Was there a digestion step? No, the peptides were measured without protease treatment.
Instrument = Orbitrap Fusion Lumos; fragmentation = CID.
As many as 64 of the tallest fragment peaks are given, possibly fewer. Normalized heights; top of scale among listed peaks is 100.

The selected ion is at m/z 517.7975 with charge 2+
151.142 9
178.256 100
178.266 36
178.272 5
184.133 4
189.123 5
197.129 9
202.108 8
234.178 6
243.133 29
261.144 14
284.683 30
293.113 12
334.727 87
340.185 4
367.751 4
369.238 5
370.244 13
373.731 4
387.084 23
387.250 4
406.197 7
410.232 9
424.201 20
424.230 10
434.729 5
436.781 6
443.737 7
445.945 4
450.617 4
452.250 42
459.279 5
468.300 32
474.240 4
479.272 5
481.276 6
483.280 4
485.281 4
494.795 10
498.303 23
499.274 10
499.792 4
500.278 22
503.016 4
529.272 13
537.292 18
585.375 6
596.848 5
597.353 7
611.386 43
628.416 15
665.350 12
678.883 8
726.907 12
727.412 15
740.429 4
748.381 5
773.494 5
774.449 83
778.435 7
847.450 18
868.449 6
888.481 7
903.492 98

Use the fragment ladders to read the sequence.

Precursor m/z 517.7975 at 2+ works out to 1033.580 Da neutral mass.

For the y series, read from the C-terminus and start from water plus a proton (19.018):
y2 261.144: +242.126 = possibly E + L/I, or K + N (order not shown)
y4 537.292: +276.148 = possibly L/I + Y (order not shown)
y5 665.350: +128.058 = Q
y6 778.435: +113.085 = L/I
Whole peptide (MH+) minus the last y ion: 256.15 = possibly K + Q (order not shown)

b series, N-terminal end first, starting from the mass of a proton (1.007):
b ion 370.244: +369.237 = a gap, not read here
b ion 498.303: +128.059 = Q
b ion 611.386: +113.083 = L/I
b ion 774.449: +163.063 = Y
b ion 903.492: +129.043 = E
Taking water and the last b ion from MH+ leaves 113.09 = L/I

Result: (256.15 Da)LQLYEL, incomplete where a mass is shown. Mass does not tell L from I, so L stands for either.

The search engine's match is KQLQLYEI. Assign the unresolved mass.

KQ accounts for the 256.15 gap (calc. 256.154).
The whole peptide comes to 1033.581 Da, against 1033.580 measured.

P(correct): 0.99
Fragment assignments:
mz,ion
261.14,y_2
537.29,y_4
665.35,y_5
778.44,y_6
370.24,b_3
498.30,b_4
611.39,b_5
774.45,b_6
903.49,b_7
452.25,b_7 2+
243.13,y_2-H2O
406.20,y_3-H2O
888.48,y_7-H2O
481.28,b_4-NH3
443.74,b_7-NH3 2+
293.11,int(YE)